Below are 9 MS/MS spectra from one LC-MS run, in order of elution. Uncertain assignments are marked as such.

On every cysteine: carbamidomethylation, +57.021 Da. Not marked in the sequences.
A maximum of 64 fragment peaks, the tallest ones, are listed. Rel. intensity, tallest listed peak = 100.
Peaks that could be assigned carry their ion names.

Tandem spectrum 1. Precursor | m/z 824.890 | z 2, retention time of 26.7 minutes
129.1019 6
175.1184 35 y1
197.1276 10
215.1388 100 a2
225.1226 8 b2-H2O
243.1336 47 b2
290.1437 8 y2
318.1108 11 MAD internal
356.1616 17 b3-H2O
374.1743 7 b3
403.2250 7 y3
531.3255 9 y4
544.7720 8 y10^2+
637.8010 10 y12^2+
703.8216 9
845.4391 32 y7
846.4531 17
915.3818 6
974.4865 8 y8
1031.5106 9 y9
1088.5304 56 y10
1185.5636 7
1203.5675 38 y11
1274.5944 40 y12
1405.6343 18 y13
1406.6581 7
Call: EIMADGGEGQEKLDR picked at isotope +1
Assignment confidence: confident
Mods: none
Chemical formula: C66H110N20O27S
Share of listed intensity explained: 88%
Bonds covered: 11 of 14

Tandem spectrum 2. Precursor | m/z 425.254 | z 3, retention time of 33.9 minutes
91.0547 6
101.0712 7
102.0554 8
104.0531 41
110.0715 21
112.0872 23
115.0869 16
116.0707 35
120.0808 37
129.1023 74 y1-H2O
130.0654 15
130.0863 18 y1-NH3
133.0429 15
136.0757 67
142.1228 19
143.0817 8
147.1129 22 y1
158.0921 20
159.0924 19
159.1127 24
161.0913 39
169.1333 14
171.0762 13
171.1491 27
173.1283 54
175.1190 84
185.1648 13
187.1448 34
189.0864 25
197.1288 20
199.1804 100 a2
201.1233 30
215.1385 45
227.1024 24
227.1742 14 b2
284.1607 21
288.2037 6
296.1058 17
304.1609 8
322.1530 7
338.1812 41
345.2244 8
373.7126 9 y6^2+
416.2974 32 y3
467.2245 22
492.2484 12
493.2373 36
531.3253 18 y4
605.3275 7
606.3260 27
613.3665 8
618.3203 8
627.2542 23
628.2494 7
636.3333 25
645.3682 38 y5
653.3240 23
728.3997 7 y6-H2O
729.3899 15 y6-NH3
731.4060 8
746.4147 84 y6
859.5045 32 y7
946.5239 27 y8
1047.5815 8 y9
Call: IITSLTNDR[Methyl]VK
Assignment confidence: fairly confident
Competing matches: IITSLTND[Methyl]RVK - doubtful
The fragments leave the site open.
Mods: methylation on R9
Chemical formula: C55H100N16O18
Share of listed intensity explained: 31%
Bonds covered: 8 of 10

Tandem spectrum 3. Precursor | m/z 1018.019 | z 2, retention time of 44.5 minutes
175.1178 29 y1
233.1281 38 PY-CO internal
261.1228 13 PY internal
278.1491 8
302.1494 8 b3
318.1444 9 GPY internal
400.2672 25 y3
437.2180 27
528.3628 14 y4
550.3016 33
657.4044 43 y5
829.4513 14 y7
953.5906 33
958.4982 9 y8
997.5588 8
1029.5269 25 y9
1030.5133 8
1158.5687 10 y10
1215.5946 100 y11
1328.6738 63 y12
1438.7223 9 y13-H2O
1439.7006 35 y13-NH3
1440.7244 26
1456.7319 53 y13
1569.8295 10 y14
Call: FGPYLQLGEAEGDEKPKR picked at isotope +1
Assignment confidence: confident
Mods: none
Chemical formula: C91H140N24O29
Share of listed intensity explained: 78%
Bonds covered: 13 of 17

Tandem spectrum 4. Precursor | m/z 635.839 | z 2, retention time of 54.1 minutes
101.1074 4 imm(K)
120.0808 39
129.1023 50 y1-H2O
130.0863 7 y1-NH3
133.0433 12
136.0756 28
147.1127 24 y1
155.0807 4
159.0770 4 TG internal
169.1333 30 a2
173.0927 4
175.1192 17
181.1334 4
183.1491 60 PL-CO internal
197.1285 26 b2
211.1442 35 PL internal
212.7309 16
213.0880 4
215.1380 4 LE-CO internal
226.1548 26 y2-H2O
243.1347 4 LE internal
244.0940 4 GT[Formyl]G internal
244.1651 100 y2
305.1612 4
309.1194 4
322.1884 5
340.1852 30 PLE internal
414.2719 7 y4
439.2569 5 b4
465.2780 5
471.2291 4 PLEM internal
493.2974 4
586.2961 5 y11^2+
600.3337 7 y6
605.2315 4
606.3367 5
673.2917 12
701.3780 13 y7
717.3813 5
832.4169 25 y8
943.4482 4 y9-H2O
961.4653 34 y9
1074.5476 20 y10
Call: VPLEMTGT[Formyl]GLPK
Assignment confidence: fairly confident
Mods: formylation on T8
Chemical formula: C56H95N13O18S
Share of listed intensity explained: 75%
Bonds covered: 9 of 11

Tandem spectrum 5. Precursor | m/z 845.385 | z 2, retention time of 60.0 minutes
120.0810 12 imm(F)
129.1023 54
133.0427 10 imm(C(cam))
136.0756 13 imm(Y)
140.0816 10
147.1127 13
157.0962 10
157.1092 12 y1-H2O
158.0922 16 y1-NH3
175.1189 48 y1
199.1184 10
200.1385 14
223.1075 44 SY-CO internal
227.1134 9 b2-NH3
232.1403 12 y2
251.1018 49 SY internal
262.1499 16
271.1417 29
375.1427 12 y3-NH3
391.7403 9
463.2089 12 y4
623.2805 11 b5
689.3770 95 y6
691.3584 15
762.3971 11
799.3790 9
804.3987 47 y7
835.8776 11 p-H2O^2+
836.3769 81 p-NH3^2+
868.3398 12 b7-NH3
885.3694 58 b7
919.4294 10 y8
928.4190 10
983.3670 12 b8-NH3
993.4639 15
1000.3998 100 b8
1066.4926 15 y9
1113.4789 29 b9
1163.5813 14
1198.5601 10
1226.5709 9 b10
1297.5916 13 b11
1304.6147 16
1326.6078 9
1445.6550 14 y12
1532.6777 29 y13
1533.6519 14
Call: RSSYEFDDLLACGR picked at isotope +1
Assignment confidence: fairly confident
Mods: only the fixed ones
Chemical formula: C71H109N21O25S
Share of listed intensity explained: 73%
Bonds covered: 11 of 13

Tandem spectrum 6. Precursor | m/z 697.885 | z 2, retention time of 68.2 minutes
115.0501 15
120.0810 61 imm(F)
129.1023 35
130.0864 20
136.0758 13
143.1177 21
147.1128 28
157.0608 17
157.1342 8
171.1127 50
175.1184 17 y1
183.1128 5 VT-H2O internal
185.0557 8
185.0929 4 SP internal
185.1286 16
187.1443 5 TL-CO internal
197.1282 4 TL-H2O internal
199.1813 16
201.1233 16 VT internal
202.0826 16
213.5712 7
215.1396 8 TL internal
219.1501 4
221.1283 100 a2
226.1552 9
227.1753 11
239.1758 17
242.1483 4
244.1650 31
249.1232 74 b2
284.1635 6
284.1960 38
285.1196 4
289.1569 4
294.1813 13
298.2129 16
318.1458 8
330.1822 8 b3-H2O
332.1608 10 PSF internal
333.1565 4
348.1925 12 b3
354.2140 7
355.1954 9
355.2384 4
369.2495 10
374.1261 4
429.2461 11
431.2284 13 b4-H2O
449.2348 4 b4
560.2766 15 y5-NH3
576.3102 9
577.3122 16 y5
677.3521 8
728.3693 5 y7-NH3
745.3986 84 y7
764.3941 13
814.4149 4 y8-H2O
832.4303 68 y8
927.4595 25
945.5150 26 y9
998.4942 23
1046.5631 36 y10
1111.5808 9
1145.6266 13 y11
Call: TFVTLSPAPSFAR picked at isotope +1
Assignment confidence: fairly confident
Mods: none
Chemical formula: C65H100N16O18
Share of listed intensity explained: 52%
Bonds covered: 7 of 12

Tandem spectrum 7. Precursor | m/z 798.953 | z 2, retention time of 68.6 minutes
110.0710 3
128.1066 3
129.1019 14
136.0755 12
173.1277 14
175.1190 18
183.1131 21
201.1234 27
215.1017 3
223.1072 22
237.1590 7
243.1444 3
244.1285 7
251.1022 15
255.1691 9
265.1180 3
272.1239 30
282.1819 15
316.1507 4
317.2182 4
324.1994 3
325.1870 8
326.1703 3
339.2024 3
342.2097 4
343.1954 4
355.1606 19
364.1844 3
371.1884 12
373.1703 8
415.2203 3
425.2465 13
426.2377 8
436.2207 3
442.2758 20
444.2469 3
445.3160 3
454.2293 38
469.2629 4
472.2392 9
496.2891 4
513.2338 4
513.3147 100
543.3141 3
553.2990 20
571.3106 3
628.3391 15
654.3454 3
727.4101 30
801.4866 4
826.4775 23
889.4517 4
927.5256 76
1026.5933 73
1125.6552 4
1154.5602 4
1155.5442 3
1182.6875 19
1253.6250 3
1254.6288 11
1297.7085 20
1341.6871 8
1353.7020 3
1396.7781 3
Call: none found

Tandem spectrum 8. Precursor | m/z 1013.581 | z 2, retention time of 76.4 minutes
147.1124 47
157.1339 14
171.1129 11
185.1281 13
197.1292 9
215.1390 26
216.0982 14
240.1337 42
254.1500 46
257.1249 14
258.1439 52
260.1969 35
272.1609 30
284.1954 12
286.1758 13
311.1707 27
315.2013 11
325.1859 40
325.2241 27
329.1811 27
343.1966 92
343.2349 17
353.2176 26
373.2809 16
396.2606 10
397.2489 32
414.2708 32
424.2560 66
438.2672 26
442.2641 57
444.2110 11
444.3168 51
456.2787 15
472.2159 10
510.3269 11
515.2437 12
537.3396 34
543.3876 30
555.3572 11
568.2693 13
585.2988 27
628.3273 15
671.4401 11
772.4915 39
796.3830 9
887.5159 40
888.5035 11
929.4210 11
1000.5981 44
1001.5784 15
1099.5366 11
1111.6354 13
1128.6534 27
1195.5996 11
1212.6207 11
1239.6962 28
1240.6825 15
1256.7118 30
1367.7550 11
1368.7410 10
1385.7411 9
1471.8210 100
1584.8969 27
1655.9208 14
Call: unassigned

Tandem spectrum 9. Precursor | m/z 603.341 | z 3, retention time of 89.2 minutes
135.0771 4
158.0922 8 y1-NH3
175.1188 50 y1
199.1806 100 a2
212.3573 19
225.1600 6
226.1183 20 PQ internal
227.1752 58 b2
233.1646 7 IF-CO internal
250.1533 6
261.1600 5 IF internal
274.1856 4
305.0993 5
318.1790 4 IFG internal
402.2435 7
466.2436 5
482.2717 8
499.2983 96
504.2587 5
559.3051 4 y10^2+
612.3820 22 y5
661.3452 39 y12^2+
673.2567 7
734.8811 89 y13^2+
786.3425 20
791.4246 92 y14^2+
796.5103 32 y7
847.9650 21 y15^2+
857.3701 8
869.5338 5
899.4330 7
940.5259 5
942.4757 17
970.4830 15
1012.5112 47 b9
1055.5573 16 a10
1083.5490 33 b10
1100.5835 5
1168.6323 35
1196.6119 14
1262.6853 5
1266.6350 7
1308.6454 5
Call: ILIFGFSPDALVPQIR, carrying a sodium ion in place of a proton (+21.982 Da) at an undetermined site
Assignment confidence: fairly confident

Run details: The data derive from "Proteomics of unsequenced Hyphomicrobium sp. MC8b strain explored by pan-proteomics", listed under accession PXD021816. Biological source: Hyphomicrobium sp. MC8b. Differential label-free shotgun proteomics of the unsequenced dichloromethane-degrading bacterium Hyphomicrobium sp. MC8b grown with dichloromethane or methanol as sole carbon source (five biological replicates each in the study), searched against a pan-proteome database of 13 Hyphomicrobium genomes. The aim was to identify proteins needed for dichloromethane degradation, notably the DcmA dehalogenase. Experimental condition: strain: MC8b; material: cells; medium: mineral minimal medium; time: exponential phase; genome: PRJEB40967. Enzymatic digestion was performed using trypsin. Instrument for these spectra: Q Exactive HF.